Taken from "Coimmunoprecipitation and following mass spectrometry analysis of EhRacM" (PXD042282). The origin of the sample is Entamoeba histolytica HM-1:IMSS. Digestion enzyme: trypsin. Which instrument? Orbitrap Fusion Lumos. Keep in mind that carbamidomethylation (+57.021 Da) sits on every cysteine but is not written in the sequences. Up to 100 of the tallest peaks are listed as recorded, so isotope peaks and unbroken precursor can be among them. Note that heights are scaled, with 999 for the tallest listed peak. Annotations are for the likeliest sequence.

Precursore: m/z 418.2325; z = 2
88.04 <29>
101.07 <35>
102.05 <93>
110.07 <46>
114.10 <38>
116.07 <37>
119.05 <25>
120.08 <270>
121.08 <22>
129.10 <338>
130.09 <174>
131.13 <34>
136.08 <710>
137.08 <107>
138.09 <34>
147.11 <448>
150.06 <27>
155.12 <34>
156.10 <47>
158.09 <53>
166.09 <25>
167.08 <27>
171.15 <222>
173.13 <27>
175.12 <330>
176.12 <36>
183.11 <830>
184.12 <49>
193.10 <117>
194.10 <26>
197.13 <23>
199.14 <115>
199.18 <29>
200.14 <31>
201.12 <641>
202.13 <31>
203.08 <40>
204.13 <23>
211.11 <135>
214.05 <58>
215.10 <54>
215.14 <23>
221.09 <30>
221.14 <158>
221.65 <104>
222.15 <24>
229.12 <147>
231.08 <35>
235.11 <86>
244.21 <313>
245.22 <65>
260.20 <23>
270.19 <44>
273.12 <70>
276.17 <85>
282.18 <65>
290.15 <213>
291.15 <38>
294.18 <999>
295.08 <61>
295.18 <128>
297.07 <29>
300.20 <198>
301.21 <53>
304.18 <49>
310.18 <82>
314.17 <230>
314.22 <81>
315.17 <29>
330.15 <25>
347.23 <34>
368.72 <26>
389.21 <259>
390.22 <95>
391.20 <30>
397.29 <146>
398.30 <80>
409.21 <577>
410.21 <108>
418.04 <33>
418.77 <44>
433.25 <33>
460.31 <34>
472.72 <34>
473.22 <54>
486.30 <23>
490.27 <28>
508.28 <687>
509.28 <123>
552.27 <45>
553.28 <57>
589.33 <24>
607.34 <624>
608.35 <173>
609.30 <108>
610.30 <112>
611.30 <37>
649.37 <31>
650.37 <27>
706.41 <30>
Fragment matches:
mz,ion
147.11,y1 +K
294.18,y2 +F
409.21,y3 +D
508.28,y4 +V
607.34,y5 +V
304.18,y5^2
706.41,y6 +V
229.12,b2 +EV
129.10,y1-18
130.09,y1-17
276.17,y2-18
391.20,y3-18
490.27,y4-18
589.33,y5-18
211.11,b2-18
310.18,b3-18
102.05,a1
201.12,a2
171.15,int. VV-28
199.14,int. VV
215.10,int. VD
314.17,int. VVD
88.04,imm(D)
120.08,imm(F)
121.08,imm(F) M+1
202.13,a2 M+1
295.18,y2 M+1
315.17,int. VVD M+1
410.21,y3 M+1
509.28,y4 M+1
608.35,y5 M+1
Peptide call: EVVVDFK - 99%
Calculated mass: 834.4487 Da
Bonds covered: 6 of 6
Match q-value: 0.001
Source protein: Nuclease domain containing protein (EHI_101240, C4M8B5)
Location: 552-558
Protein's organism: Entamoeba histolytica
Observed mass: 834.450 Da